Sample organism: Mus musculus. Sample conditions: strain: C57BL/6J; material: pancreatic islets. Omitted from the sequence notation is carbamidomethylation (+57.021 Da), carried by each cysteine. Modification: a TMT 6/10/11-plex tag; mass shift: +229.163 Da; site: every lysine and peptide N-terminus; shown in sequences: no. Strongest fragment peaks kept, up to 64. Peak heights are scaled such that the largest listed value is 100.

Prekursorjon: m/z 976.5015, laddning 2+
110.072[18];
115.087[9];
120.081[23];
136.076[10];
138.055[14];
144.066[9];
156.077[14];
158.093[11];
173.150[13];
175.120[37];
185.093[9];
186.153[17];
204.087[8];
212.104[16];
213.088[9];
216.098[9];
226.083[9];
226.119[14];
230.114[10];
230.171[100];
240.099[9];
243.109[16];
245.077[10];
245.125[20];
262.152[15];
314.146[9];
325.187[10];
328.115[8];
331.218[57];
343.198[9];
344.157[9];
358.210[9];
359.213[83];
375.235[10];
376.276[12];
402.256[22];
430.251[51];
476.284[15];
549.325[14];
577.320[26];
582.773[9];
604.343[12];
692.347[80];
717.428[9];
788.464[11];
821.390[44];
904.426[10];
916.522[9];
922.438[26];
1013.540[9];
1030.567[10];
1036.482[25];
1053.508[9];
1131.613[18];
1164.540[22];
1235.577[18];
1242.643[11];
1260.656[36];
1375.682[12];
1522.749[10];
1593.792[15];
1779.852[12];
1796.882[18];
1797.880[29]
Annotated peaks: 175.120 [y1 +R] | 262.152 [y2 +S] | 375.235 [y3 +I] | 476.284 [y4 +T] | 604.343 [y5 +Q] | 717.428 [y6 +I] | 788.464 [y7 +A] | 916.522 [y8 +Q] | 1030.567 [y9 +N] | 1131.613 [y10 +T] | 1260.656 [y11 +E] | 1375.682 [y12 +N[+0.9840]] | 1522.749 [y13 +F] | 1593.792 [y14 +A] | 359.213 [b1 +E] | 430.251 [b2 +A] | 577.320 [b3 +F] | 692.347 [b4 +N[+0.9840]] | 821.390 [b5 +E] | 922.438 [b6 +T] | 1036.482 [b7 +N] | 1164.540 [b8 +Q] | 1235.577 [b9 +A] | 158.093 [y1-NH3] | 245.125 [y2-NH3] | 358.210 [y3-NH3] | 1013.540 [y9-NH3] | 1242.643 [y11-H2O] | 904.426 [b6-H2O] | 331.218 [a1] | 402.256 [a2] | 549.325 [a3] | 212.104 [int QT-H2O] | 216.098 [int TN] | 230.114 [int QT] | 243.109 [int NQ] | 245.077 [int N[+0.9840]E] | 314.146 [int NQA] | 325.187 [int IQT-H2O] | 343.198 [int IQT] | 344.157 [int TNQ] | 120.081 [immonium F] | 230.171 [whole tag]
Match: EAFN[+0.9840]ETNQAIQTISR (99%)
Elemental formula: C80[13C]4H135N22[15N]O30 | Calculated mass: 1950.9850 Da | Error: +1.8 ppm | Matched intensity: 79% | Species: Mus musculus | Observed mass: 1950.988 Da | Stretches of unproven order: none